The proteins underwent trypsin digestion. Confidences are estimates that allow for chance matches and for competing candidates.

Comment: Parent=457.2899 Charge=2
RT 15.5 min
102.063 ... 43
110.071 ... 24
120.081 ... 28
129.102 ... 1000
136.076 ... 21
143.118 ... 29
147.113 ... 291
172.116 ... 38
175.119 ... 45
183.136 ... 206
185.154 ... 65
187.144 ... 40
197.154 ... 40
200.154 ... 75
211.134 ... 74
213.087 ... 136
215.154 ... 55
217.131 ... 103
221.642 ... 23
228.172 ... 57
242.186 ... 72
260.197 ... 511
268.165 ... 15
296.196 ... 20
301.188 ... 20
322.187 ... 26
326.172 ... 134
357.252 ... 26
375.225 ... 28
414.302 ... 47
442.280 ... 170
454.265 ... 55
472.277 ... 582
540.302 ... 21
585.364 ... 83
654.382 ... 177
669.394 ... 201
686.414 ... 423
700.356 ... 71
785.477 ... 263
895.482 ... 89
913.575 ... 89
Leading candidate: KVTLPDLK, probability 99%
PTMs: none | Formula: C42H76N10O12 | Share of listed intensity explained: 74% | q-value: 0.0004 | Observed mass: 912.565 Da | Order taken from the database: none
Peak identities: {"129.102": "y1-H2O", "147.113": "y1", "213.087": "int. PD", "228.172": "b2", "242.186": "y2-H2O", "260.197": "y2", "326.172": "int. LPD", "375.225": "y3", "454.265": "y4-H2O", "472.277": "y4", "585.364": "y5", "654.382": "b6", "669.394": "y6-NH3", "686.414": "y6", "785.477": "y7", "913.575": "parent"}